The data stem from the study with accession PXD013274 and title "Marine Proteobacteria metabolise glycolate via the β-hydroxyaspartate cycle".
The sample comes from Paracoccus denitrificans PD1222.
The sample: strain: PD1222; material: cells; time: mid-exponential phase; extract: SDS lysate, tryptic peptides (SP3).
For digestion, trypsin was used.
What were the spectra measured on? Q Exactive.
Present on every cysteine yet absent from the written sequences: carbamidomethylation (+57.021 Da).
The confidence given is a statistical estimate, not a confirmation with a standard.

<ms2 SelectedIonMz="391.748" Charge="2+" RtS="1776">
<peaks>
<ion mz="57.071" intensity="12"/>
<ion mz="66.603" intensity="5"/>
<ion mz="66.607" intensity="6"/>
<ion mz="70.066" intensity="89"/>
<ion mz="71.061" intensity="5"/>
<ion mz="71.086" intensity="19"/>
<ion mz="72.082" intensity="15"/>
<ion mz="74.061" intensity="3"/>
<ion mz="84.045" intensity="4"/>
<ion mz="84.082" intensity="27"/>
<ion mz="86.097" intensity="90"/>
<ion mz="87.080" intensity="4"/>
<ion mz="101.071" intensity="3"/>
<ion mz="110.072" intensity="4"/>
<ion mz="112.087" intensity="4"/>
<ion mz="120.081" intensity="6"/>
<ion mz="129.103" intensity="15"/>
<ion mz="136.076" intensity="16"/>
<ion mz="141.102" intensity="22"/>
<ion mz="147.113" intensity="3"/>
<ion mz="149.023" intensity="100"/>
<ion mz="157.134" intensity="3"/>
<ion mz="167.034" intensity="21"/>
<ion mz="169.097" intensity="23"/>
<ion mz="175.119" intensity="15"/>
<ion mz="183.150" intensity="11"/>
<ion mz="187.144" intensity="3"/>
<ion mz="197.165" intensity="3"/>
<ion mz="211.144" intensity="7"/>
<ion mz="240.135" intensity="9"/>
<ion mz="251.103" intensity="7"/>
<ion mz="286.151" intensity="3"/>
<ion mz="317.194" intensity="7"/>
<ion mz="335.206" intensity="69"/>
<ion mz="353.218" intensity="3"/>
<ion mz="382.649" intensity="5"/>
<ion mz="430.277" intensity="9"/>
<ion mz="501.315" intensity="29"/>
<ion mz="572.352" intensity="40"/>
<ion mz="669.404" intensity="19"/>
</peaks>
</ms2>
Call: IPAALAAR (0.70); LPAALAAR (0.30)
Observed mass: 781.481 Da
What each peak is for the leading candidate: 70.07 P immonium; 86.10 L/I immonium; 112.09 R-17 immonium; 141.10 int. PA-28; 169.10 int. PA; 175.12 y1; 183.15 a2; 211.14 b2; 240.14 int. PAA; 317.19 y3; 335.21 y7^2+; 353.22 b4; 430.28 y4; 501.32 y5; 572.35 y6; 669.40 y7